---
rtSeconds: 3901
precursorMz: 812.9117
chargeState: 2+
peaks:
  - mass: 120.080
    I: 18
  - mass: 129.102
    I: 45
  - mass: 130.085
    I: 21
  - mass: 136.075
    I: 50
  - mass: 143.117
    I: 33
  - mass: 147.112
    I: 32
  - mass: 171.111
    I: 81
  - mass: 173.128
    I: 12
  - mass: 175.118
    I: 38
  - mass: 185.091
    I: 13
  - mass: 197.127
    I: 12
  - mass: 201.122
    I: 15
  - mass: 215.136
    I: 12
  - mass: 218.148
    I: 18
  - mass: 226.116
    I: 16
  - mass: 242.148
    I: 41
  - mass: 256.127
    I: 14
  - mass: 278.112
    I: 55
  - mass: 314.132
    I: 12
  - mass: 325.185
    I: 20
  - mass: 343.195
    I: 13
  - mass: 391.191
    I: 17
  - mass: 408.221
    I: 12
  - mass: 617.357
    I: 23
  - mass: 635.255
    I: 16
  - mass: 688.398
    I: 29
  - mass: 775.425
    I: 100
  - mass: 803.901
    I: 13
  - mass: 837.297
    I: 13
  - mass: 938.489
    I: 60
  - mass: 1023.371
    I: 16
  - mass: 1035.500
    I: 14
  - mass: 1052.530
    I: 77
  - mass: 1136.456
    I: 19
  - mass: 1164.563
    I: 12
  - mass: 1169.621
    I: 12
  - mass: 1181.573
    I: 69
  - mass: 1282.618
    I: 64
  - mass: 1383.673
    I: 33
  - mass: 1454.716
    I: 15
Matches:
#1 VAATTENYSATEVLR - 99%
Chemical formula: C69H113N19O26; Monoisotopic mass: 1623.8104 Da; Precursor mass error: -1.0 ppm; Intensity explained: 70%; Cleavages seen: 10 of 14; Neutral mass: 1623.809 Da; Order not shown by the fragments: V1-A2, T11-L14
Peaks accounted for: 136.075 is imm(Y), 143.117 is a2, 171.111 is b2, 175.118 is y1, 242.148 is b3, 278.112 is int(NY), 325.185 is b4-H2O, 343.195 is b4, 617.357 is y5, 688.398 is y6, 775.425 is y7, 803.901 is prec-H2O²⁺, 938.489 is y8, 1035.500 is y9-NH3, 1052.530 is y9, 1181.573 is y10, 1282.618 is y11, 1383.673 is y12, 1454.716 is y13

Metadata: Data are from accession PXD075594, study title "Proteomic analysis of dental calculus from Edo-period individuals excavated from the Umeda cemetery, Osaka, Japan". Experimental condition: organism: Homo sapiens; material: dental calculus (archaeological). The proteins had been digested by trypsin. Peptides were fragmented with HCD and the spectra were recorded on Q Exactive Plus.